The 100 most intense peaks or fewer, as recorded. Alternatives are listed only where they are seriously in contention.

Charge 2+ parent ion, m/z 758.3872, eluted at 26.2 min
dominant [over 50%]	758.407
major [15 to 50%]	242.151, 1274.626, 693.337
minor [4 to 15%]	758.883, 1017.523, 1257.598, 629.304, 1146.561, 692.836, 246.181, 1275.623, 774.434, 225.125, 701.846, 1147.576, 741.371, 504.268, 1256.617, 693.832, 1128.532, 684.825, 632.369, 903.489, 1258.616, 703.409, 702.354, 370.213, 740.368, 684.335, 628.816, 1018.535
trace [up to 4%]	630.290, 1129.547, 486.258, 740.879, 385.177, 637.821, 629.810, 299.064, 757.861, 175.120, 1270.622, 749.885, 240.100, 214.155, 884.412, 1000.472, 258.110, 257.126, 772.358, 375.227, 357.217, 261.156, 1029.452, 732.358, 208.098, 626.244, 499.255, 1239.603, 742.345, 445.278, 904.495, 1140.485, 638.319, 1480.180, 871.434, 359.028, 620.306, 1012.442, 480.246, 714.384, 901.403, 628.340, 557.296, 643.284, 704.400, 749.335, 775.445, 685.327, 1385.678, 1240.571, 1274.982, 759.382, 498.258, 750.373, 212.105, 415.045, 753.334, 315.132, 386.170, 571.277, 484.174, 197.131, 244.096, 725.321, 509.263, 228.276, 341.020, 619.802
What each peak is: 246.18 (y2+); 375.23 (y3+); 504.27 (y4+); 632.37 (y5+); 703.41 (y6+); 774.43 (y7+); 903.49 (y8+); 1017.52 (y9+); 509.26 (y9++); 1146.56 (y10+); 1274.63 (y11+); 637.82 (y11++); 701.85 (y12++); 242.15 (b2+); 370.21 (b3+); 499.26 (b4+); 742.35 (b6+); 884.41 (b8+); 571.28 (b10++); 357.22 (y3-H2O+); 486.26 (y4-H2O+); 1128.53 (y10-H2O+); 1256.62 (y11-H2O+); 1257.60 (y11-NH3+); 628.82 (y11-H2O++); 629.30 (y11-NH3++); 1385.68 (y12-NH3+); 692.84 (y12-H2O++); 693.34 (y12-NH3++); 225.13 (b2-NH3+); 725.32 (b6-NH3+); 214.16 (a2+); 749.89 (precursor-NH3++); 240.10 (int QE-H2O); 257.13 (int QQ); 258.11 (int QE); 315.13 (int NEA); 386.17 (int QQE); 629.81 (y11-NH3++ isotope); 638.32 (y11++ isotope); 693.83 (y12-NH3++ isotope); 702.35 (y12++ isotope); 904.50 (y8+ isotope); 1018.54 (y9+ isotope); 1275.62 (y11+ isotope)
Suggested sequence: IQQENEAAKEEVK, almost certain, 99%
PTMs: none | Elemental formula: C63H106N18O25 | Calculated mass: 1514.7577 Da | Precursor mass error: +1.4 ppm | Share of listed intensity explained: 52% | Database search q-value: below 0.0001 | Neutral mass: 1514.760 Da | Residues whose order the peaks leave open: V12-K13

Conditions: The analysed material came from Bombyx mori. Recorded for this sample: material: whole animal; time: pupa, day 3 post-pupation; stage: pupa. Proteolysis: trypsin. The fragmentation method was HCD, and the measurements were made on Orbitrap Exploris 480.